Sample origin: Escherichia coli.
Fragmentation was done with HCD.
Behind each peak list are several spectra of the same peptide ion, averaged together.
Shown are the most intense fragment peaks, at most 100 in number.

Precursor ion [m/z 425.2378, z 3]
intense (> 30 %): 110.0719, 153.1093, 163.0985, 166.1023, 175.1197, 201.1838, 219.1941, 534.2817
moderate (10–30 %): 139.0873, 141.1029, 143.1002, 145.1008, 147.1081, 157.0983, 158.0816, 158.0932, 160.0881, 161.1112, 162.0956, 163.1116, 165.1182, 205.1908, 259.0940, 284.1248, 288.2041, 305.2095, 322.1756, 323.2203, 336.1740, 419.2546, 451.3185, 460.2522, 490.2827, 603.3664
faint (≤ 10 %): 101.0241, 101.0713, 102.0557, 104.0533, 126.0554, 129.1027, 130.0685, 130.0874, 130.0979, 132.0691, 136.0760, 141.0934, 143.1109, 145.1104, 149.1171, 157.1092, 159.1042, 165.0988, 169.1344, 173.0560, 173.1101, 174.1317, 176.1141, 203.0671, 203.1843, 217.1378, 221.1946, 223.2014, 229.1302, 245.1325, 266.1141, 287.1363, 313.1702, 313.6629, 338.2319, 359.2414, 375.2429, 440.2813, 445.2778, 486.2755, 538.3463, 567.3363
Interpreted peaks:
- y1 +R, 175.1197
- y3 +LA, 359.2414
- y4 +M, 490.2827
- y5 +L, 603.3664
- b1 +[iTRAQ8plex]-N, 419.2546
- b2 +D, 534.2817
- b3++ +H, 336.1740
- y1-H2O, 157.1092
- y1-NH3, 158.0932
- y2-NH3, 229.1302
- immonium M, 104.0533
- immonium H, 110.0719
- intact tag, 305.2095
Proposed sequence: [iTRAQ8plex]-NDHLMLAR (confidence 0.99)
Mods: an iTRAQ 8-plex tag on the N-terminus
Formula: C47[13C]7H92N17[15N]O15S
Calculated monoisotopic mass: 1272.6915 Da
Cleavages seen: 6 of 7
From protein: Glucose-1-phosphate adenylyltransferase (glgC, P0A6V1)
Location: 7-14
Protein's organism: Escherichia coli
Stretches of unproven order: L6-A7